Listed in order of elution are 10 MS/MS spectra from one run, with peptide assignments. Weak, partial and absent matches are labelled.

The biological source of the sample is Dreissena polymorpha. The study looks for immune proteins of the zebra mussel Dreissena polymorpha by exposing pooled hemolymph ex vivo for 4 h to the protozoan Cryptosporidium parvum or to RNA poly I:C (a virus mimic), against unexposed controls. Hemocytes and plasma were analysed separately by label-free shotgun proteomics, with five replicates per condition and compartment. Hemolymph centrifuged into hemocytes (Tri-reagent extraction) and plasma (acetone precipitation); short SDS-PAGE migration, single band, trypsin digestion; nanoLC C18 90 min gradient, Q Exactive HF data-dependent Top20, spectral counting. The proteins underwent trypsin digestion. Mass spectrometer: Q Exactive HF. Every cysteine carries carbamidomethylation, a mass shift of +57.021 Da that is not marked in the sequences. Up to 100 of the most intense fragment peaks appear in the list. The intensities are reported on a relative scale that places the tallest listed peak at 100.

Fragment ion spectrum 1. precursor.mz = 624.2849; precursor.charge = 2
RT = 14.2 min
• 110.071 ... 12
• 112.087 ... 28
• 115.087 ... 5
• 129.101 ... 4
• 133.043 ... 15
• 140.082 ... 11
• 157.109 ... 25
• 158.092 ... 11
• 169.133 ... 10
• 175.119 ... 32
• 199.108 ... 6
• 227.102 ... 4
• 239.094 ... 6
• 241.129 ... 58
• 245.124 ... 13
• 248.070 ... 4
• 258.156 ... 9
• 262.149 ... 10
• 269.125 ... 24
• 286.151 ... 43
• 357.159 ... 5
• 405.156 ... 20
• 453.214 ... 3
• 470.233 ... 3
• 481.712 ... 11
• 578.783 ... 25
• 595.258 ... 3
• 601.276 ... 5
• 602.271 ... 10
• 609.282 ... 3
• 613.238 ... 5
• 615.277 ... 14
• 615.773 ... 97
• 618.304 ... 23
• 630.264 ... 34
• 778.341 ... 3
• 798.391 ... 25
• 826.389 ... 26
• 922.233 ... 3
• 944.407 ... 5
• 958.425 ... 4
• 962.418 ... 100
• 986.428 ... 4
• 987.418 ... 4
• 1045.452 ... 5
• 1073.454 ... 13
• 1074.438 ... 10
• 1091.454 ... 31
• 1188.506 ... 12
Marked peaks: 175.119 is y1 +R, 262.149 is y2 +S, 618.304 is y5 +PVC, 778.341 is y6 +C, 962.418 is y8 +PS, 481.712 is y8 2+, 1091.454 is y9 +E, 286.151 is b2 +RE, 470.233 is b4 +PS, 630.264 is b5 +C, 826.389 is b7 +PV, 986.428 is b8 +C, 1073.454 is b9 +S, 157.109 is y1-H2O, 158.092 is y1-NH3, 245.124 is y2-NH3, 405.156 is y3-NH3, 601.276 is y5-NH3, 944.407 is y8-H2O, 1074.438 is y9-NH3, 269.125 is b2-NH3, 453.214 is b4-NH3, 613.238 is b5-NH3, 258.156 is a2, 602.271 is a5, 798.391 is a7, 958.425 is a8, 1045.452 is a9, 615.277 is precursor-H2O 2+, 615.773 is precursor-NH3 2+, 199.108 is int EP-CO, 227.102 is int EP, 248.070 is int SC, 357.159 is int CPV, 112.087 is imm. R-NH3, 133.043 is imm. C(cam)
Call: REPSCPVCSR
Chance of being right: 99%
Mass error: +0.5 ppm; Explained intensity: 81%; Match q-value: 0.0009; Neutral mass: 1246.555 Da; Specificity: one end was not made by the enzyme

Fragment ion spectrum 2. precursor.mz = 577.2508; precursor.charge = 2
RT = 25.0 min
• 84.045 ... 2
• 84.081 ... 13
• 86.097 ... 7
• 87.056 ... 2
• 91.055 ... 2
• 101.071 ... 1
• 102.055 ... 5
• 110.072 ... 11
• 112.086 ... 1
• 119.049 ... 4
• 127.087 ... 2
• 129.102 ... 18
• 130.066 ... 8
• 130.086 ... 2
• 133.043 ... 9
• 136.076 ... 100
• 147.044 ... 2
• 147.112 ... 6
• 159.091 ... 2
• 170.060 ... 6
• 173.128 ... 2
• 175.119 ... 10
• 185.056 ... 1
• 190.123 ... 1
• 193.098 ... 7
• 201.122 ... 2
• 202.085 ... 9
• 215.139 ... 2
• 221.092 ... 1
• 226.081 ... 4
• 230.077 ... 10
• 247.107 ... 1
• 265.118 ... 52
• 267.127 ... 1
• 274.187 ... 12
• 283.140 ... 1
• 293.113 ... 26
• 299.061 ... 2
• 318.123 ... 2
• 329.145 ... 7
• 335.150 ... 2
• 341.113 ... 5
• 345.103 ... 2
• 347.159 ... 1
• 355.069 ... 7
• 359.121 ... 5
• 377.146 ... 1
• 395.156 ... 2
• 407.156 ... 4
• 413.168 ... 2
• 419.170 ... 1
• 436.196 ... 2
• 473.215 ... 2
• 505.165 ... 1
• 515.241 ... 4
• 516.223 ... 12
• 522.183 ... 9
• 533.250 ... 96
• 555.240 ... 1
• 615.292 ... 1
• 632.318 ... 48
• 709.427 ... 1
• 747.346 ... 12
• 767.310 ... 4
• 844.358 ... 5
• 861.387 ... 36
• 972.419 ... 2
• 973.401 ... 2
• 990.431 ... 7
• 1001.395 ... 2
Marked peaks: 175.119 is y1 +R, 335.150 is y2 +C, 436.196 is y3 +T, 533.250 is y4 +P, 267.127 is y4 2+, 632.318 is y5 +V, 747.346 is y6 +D, 861.387 is y7 +N, 990.431 is y8 +E, 293.113 is b2 +YE, 407.156 is b3 +N, 522.183 is b4 +D, 318.123 is y2-NH3, 419.170 is y3-NH3, 515.241 is y4-H2O, 516.223 is y4-NH3, 615.292 is y5-NH3, 844.358 is y7-NH3, 972.419 is y8-H2O, 973.401 is y8-NH3, 265.118 is a2, 230.077 is int ND, 329.145 is int NDV, 359.121 is int END, 84.045 is imm. E-H2O, 87.056 is imm. N, 102.055 is imm. E, 112.086 is imm. R-NH3, 133.043 is imm. C(cam), 136.076 is imm. Y
Call: YENDVPTCR
Chance of being right: 99%
Mass error: +0.1 ppm; Explained intensity: 75%; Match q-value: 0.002; Taxon: Dreissena polymorpha; Neutral mass: 1152.487 Da

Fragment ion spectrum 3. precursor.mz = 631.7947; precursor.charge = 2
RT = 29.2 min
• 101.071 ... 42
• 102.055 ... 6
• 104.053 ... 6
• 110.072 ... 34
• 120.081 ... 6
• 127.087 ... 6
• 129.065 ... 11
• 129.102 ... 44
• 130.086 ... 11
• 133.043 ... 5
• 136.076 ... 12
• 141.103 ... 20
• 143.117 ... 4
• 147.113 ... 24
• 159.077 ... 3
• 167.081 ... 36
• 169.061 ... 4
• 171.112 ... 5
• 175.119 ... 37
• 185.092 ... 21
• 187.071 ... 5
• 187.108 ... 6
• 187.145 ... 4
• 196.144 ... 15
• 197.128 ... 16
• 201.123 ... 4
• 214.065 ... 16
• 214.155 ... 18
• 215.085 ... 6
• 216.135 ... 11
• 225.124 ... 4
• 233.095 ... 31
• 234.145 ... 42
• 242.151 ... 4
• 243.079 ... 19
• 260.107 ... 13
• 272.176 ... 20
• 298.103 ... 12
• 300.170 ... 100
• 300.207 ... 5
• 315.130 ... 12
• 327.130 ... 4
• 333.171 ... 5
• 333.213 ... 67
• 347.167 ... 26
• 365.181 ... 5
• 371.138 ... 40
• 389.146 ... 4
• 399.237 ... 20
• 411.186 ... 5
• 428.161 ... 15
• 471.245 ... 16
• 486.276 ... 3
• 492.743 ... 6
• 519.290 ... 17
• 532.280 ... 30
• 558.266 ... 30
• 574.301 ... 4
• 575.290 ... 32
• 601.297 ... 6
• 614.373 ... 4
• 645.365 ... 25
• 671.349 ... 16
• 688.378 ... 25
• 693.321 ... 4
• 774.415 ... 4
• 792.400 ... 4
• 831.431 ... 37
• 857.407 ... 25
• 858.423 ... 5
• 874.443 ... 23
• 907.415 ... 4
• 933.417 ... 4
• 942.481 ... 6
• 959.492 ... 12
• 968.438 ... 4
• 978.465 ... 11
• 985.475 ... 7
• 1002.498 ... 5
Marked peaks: 175.119 is y1 +R, 347.167 is y3 +GD, 575.290 is y5 +GK(carb), 688.378 is y6 +L, 874.443 is y8 +GE, 1002.498 is y9 +Q, 389.146 is b3 +EMQ, 558.266 is y5-NH3, 671.349 is y6-NH3, 857.407 is y8-NH3, 985.475 is y9-NH3, 492.743 is y9-H2O 2+, 243.079 is b2-H2O, 371.138 is b3-H2O, 428.161 is b4-H2O, 102.055 is a1, 233.095 is a2, 315.130 is int QGE, 399.237 is int LGK(carb)G, 101.071 is imm. Q, 104.053 is imm. M
Call: EMQGELGK(carb)GDR
Chance of being right: 90%
Mass error: +2.2 ppm; Explained intensity: 34%; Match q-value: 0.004; Neutral mass: 1261.575 Da

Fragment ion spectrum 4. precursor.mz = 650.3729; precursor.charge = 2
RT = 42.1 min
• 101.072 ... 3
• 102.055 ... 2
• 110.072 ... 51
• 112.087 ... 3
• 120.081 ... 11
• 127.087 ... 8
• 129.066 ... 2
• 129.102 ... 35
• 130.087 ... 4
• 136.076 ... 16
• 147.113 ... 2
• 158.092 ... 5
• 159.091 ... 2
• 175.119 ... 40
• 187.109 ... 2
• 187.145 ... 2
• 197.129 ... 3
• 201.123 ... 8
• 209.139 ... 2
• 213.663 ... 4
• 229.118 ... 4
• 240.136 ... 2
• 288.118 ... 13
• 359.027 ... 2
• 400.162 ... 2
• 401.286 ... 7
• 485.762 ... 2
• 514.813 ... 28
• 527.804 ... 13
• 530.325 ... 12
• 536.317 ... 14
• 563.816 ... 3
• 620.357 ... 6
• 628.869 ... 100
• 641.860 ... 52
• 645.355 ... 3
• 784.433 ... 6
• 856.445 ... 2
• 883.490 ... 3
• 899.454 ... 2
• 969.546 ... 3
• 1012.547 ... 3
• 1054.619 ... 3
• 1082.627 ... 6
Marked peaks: 175.119 is y1 +R, 401.286 is y3 +LI, 530.325 is y4 +E, 645.355 is y5 +D, 536.317 is y8 2+ +K(carb)VR, 229.118 is b2 +LD, 899.454 is b7, 1012.547 is b8 +L, 158.092 is y1-NH3, 784.433 is y6-NH3, 883.490 is y7-NH3, 527.804 is y8-NH3 2+, 201.123 is a2, 641.860 is precursor-NH3 2+, 102.055 is imm. E, 112.087 is imm. R-NH3
Call: LDK(carb)VRDELIR
Chance of being right: 70%
Runners-up: (carb)-LDKVRDELIR [15%]
Taxon: Dreissena polymorpha; Neutral mass: 1298.731 Da

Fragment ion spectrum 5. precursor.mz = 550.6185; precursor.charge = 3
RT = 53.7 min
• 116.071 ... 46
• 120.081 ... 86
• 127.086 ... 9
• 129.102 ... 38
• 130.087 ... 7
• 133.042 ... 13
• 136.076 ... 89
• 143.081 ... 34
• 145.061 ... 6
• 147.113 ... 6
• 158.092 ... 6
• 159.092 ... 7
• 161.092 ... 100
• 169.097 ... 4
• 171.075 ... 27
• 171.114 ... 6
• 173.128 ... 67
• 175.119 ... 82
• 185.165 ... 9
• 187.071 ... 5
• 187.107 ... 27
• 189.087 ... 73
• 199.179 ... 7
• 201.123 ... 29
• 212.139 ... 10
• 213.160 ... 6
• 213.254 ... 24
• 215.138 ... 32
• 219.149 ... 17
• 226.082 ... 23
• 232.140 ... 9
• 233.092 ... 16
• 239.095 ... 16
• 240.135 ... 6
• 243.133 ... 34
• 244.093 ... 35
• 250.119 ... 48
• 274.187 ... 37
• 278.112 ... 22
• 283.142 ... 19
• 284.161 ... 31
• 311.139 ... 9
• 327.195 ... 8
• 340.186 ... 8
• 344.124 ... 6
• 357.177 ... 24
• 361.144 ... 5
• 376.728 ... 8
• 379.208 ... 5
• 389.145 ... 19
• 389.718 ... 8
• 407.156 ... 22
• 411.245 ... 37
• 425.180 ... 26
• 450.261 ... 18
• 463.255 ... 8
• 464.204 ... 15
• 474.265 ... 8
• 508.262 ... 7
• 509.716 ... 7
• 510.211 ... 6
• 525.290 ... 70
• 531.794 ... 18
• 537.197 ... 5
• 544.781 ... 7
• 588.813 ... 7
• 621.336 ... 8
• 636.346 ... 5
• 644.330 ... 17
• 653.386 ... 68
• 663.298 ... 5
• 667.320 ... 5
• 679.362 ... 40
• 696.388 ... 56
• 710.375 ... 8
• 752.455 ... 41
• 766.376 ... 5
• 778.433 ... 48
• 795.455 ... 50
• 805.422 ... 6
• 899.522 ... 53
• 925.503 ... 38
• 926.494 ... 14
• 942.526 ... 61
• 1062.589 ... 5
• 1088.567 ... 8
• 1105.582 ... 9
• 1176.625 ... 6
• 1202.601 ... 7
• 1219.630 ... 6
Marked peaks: no assignments
Call: unassigned
Neutral mass: 1648.834 Da

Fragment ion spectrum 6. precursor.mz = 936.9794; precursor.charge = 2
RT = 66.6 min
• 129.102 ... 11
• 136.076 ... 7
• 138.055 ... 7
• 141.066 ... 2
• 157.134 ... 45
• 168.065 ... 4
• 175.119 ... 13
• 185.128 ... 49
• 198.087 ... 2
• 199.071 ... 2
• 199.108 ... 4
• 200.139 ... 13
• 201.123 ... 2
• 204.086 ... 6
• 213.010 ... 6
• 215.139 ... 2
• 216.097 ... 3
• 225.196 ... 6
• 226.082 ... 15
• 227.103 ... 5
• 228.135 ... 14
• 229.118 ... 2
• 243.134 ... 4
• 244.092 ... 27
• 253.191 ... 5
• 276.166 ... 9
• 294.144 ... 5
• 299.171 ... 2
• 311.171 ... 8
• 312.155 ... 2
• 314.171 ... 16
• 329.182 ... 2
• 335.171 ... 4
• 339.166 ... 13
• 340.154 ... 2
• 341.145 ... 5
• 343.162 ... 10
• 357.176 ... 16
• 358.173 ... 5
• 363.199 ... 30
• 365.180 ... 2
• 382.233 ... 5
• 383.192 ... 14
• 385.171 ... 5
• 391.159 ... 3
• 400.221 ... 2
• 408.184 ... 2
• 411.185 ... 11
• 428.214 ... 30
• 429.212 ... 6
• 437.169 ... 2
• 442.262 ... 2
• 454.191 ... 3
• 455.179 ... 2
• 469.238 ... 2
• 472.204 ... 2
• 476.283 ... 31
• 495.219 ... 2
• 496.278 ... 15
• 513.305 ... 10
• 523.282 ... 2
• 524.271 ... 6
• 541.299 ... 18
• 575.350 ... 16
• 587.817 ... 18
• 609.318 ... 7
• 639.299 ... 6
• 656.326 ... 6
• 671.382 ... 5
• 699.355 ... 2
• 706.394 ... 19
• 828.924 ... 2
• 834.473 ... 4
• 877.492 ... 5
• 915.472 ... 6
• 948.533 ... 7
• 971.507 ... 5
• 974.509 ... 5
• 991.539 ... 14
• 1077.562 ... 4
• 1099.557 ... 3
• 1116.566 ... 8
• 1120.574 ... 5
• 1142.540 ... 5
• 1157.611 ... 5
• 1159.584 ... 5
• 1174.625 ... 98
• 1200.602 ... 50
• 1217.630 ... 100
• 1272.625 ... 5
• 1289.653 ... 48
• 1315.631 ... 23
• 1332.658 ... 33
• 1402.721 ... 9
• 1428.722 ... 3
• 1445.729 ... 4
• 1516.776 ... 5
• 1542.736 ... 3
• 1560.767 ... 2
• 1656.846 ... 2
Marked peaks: 175.119 is y1 +R, 276.166 is y2 +T, 363.199 is y3 +S, 476.283 is y4 +L, 575.350 is y5 +V, 706.394 is y6 +M, 877.492 is y7 +K(carb), 991.539 is y8 +N, 1120.574 is y9 +E, 1217.630 is y10 +P, 609.318 is y10 2+, 1332.658 is y11 +D, 1445.729 is y12 +I, 185.128 is b2 +AL, 314.171 is b3 +E, 428.214 is b4 +N, 541.299 is b5 +I, 656.326 is b6 +D, 974.509 is y8-NH3, 1200.602 is y10-NH3, 1315.631 is y11-NH3, 1428.722 is y12-NH3, 411.185 is b4-NH3, 523.282 is b5-H2O, 524.271 is b5-NH3, 639.299 is b6-NH3, 157.134 is a2, 400.221 is a4, 513.305 is a5, 199.108 is int PE-CO, 200.139 is int NI-CO, 201.123 is int LS, 215.139 is int LE-CO, 216.097 is int EN-CO, 226.082 is int EN-H2O, 227.103 is int PE, 228.135 is int NI, 229.118 is int ID, 243.134 is int LE, 244.092 is int EN, 339.166 is int LEN-H2O, 341.145 is int PEN, 343.162 is int NID, 357.176 is int LEN, 472.204 is int ENID
Call: ALENIDPENK(carb)MVLSTR
Chance of being right: 90%
Mass error: +1.7 ppm; Explained intensity: 64%; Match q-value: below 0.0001; Taxon: Dreissena polymorpha; Neutral mass: 1871.944 Da

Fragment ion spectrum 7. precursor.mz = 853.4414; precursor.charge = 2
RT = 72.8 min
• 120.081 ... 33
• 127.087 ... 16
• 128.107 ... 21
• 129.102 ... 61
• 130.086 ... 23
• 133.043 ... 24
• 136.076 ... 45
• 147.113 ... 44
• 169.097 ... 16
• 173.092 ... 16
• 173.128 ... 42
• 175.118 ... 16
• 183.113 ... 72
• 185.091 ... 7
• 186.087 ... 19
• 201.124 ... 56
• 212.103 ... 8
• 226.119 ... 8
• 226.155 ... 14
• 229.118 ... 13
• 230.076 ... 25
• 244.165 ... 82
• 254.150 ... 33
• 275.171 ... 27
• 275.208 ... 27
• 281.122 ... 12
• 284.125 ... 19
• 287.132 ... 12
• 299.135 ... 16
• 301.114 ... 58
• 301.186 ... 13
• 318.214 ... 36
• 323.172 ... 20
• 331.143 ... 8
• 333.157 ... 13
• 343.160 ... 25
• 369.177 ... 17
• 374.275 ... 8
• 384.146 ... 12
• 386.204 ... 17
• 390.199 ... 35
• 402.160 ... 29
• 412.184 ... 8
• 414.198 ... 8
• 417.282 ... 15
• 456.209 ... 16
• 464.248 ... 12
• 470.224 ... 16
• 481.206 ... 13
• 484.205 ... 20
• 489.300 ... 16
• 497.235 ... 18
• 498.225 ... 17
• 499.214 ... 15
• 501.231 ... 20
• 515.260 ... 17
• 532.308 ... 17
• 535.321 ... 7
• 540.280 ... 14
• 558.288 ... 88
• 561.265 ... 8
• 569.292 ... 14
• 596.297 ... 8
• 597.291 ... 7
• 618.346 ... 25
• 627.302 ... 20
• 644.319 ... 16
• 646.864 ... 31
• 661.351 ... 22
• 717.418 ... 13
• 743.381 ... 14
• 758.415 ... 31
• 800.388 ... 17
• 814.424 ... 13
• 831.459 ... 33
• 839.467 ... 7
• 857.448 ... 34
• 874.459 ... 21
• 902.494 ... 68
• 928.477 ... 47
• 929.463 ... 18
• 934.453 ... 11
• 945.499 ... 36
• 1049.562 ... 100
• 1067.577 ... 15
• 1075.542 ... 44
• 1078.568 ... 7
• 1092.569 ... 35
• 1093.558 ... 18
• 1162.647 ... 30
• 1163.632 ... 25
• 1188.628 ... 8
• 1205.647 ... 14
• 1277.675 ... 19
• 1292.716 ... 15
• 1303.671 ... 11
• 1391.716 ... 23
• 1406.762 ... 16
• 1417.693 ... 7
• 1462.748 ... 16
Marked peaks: 147.113 is y1 +K, 318.214 is y2 +K(carb), 417.282 is y3 +V, 532.308 is y4 +D, 661.351 is y5 +E, 874.459 is y7 +NV, 945.499 is y8 +A, 1092.569 is y9 +F, 1205.647 is y10 +L, 201.124 is b2 +VT, 386.204 is b4 +AN, 501.231 is b5 +D, 129.102 is y1-H2O, 130.086 is y1-NH3, 301.186 is y2-NH3, 644.319 is y5-NH3, 928.477 is y8-NH3, 464.248 is y8-H2O 2+, 1075.542 is y9-NH3, 1188.628 is y10-NH3, 1417.693 is y12-NH3, 183.113 is b2-H2O, 254.150 is b3-H2O, 369.177 is b4-NH3, 484.205 is b5-NH3, 596.297 is b6-H2O, 597.291 is b6-NH3, 173.128 is a2, 244.165 is a3, 287.132 is int TAN, 301.114 is int AND, 333.157 is int FAN, 343.160 is int NDL, 402.160 is int TAND, 414.198 is int ANDL, 120.081 is imm. F
Call: VTANDLFANVEDVK(carb)K
Chance of being right: 80%
Neutral mass: 1704.868 Da

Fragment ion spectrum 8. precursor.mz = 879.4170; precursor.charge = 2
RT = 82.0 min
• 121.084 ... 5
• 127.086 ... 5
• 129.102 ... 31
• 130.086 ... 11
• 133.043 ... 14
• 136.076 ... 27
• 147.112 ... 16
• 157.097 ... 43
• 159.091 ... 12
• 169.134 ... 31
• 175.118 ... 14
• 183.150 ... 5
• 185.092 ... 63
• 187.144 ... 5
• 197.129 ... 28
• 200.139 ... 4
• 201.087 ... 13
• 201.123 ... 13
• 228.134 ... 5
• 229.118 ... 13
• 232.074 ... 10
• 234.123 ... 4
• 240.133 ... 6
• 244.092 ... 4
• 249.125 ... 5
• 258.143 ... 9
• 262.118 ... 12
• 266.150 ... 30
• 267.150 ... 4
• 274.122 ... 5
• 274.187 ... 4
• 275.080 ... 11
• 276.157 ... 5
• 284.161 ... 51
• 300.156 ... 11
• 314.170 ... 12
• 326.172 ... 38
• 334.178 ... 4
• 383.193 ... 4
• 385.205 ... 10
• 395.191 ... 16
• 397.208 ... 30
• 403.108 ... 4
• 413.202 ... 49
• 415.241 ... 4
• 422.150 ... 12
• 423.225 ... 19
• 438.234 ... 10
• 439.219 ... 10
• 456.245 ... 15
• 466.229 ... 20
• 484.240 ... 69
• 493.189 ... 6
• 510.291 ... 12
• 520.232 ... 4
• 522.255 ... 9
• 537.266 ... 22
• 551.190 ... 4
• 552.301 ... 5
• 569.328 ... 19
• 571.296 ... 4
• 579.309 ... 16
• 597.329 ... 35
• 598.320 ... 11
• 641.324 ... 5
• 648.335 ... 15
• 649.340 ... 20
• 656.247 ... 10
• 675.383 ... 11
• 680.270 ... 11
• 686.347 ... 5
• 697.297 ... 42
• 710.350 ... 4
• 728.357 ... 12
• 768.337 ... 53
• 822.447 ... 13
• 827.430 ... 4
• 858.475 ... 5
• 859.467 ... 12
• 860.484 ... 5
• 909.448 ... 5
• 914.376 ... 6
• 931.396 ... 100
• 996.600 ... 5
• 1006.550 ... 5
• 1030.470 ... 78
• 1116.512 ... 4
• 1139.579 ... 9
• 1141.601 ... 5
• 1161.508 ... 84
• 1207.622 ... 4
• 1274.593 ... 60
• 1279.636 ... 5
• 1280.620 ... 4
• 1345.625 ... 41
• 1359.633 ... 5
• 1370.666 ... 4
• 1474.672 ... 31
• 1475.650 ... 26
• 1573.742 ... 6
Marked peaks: 147.112 is y1 +K, 276.157 is y2 +E, 423.225 is y3 +F, 537.266 is y4 +N, 697.297 is y5 +C, 768.337 is y6 +A, 931.396 is y7 +Y, 1030.470 is y8 +V, 1161.508 is y9 +M, 1274.593 is y10 +L, 1345.625 is y11 +A, 1474.672 is y12 +E, 1573.742 is y13 +V, 185.092 is b2 +SP, 284.161 is b3 +V, 413.202 is b4 +E, 484.240 is b5 +A, 597.329 is b6 +L, 728.357 is b7 +M, 827.430 is b8 +V, 129.102 is y1-H2O, 130.086 is y1-NH3, 258.143 is y2-H2O, 680.270 is y5-NH3, 914.376 is y7-NH3, 266.150 is b3-H2O, 395.191 is b4-H2O, 466.229 is b5-H2O, 579.309 is b6-H2O, 710.350 is b7-H2O, 157.097 is a2, 456.245 is a5, 569.328 is a6, 169.134 is int PV-CO, 197.129 is int PV, 201.087 is int EA, 201.123 is int VE-CO, 229.118 is int VE, 232.074 is int AC, 234.123 is int NF-CO, 262.118 is int NF, 275.080 is int CN, 300.156 is int VEA, 314.170 is int EAL, 326.172 is int PVE, 334.178 is int VYA, 397.208 is int PVEA, 422.150 is int CNF, 493.189 is int ACNF, 510.291 is int PVEAL, 551.190 is int CNFE, 133.043 is imm. C(cam), 136.076 is imm. Y
Call: SPVEALMVYACNFEK
Chance of being right: 75%
Neutral mass: 1756.819 Da

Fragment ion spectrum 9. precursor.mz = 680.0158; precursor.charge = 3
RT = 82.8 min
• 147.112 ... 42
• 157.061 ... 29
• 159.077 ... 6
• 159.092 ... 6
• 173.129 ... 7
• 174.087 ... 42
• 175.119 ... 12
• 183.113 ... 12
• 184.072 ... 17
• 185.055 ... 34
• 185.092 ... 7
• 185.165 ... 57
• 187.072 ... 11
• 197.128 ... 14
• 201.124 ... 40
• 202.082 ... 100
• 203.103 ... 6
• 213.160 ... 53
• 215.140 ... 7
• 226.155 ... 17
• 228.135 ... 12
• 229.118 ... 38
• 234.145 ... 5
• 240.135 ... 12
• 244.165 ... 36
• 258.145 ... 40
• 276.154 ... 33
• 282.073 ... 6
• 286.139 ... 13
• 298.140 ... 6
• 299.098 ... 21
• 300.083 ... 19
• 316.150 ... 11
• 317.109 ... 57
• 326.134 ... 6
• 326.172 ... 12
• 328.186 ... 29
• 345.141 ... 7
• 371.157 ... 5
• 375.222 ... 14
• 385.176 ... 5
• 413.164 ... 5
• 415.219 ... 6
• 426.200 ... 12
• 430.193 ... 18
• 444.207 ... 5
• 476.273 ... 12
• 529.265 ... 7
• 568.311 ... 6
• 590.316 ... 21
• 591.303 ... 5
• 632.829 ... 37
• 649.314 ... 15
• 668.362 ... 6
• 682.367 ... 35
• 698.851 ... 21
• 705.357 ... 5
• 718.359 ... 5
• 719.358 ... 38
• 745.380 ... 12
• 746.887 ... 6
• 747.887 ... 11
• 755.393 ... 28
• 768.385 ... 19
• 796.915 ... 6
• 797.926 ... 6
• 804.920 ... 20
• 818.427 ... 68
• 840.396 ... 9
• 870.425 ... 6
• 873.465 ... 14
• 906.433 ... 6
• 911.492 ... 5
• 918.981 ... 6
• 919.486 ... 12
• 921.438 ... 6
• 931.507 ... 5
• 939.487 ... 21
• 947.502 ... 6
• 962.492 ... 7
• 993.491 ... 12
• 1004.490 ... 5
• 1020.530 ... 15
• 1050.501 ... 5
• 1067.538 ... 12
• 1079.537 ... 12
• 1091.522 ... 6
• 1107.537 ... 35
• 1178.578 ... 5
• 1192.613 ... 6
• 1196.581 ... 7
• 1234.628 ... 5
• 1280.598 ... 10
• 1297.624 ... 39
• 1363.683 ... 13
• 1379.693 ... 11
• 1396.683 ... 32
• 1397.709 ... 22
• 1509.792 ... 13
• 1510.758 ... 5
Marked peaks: 147.112 is y1 +K, 276.154 is y2 +E, 375.222 is y3 +V, 476.273 is y4 +T, 590.316 is y5 +N, 719.358 is y6 +E, 818.427 is y7 +V, 931.507 is y8 +I, 1196.581 is y10 +E(na)N, 1297.624 is y11 +T, 649.314 is y11 2+, 1396.683 is y12 +V, 698.851 is y12 2+, 1509.792 is y13 +I, 755.393 is y13 2+, 804.920 is y14 2+ +V, 918.981 is y16 2+ +DI, 962.492 is y17 2+ +S, 202.082 is b2 +NS, 317.109 is b3 +D, 430.193 is b4 +I, 529.265 is b5 +V, 993.491 is b9, 1107.537 is b10 +N, 258.145 is y2-H2O, 1178.578 is y10-H2O, 1280.598 is y11-NH3, 746.887 is y13-NH3 2+, 184.072 is b2-H2O, 185.055 is b2-NH3, 299.098 is b3-H2O, 300.083 is b3-NH3, 413.164 is b4-NH3, 174.087 is a2, 1079.537 is a10, 173.129 is int VT-CO, 183.113 is int VT-H2O, 185.165 is int IV-CO, 201.124 is int VT, 213.160 is int IV, 228.135 is int NI, 229.118 is int DI, 298.140 is int SDI-H2O, 316.150 is int SDI, 328.186 is int DIV, 345.141 is int ENT, 415.219 is int SDIV, 444.207 is int VENT, 919.486 is y16 2+ M+1
Call: NSDIVIVTENIVENTVEK with a sodium ion in place of a proton (+21.982 Da); the site is not settled
Chance of being right: 90%
Taxon: Dreissena polymorpha; Neutral mass: 2037.026 Da

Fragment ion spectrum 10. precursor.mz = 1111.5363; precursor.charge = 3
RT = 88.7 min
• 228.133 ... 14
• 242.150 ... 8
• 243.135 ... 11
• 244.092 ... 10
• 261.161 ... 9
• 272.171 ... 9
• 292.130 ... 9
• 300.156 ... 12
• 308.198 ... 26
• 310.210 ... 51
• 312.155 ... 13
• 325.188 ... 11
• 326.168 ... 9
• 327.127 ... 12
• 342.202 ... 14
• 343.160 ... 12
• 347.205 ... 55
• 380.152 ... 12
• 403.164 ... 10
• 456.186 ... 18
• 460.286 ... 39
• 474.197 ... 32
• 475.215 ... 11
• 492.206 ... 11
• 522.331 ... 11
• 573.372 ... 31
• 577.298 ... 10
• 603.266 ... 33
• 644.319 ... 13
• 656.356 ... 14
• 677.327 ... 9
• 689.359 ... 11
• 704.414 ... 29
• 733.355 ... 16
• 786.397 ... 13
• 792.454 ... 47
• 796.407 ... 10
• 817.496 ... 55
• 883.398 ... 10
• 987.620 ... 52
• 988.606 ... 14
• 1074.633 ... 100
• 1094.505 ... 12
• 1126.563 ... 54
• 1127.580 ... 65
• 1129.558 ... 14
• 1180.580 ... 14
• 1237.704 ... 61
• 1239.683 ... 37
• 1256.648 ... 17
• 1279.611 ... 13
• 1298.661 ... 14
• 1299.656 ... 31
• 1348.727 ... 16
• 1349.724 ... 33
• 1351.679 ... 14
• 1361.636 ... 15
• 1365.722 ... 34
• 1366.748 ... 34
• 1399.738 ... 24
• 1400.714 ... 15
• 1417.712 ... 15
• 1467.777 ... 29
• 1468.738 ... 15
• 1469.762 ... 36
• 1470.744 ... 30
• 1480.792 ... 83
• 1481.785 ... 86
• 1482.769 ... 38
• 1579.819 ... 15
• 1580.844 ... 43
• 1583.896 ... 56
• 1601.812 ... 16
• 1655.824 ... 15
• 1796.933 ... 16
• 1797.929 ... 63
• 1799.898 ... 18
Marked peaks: 347.205 is y3 +TAR, 460.286 is y4 +I, 573.372 is y5 +L, 704.414 is y6 +M, 817.496 is y7 +L, 987.620 is y9 +GI, 1074.633 is y10 +S, 492.206 is b5, 733.355 is b7 +IQ, 327.127 is b4-H2O, 474.197 is b5-H2O, 343.160 is int DIN
Call: EGASFIQAYTDINM(ox)N(deam)QVAQCSGILMLITAR
Chance of being right: 30%
Runners-up: EGASFIQAYTDIN(deam)M(ox)NQVAQCSGILMLITAR [30%]; EGASFIQAYTDINM(ox)NQVAQ(deam)CSGILMLITAR [15%]; EGASFIQAYTDINM(ox)NQ(deam)VAQCSGILMLITAR [10%]
Taxon: Dreissena polymorpha; Neutral mass: 3331.587 Da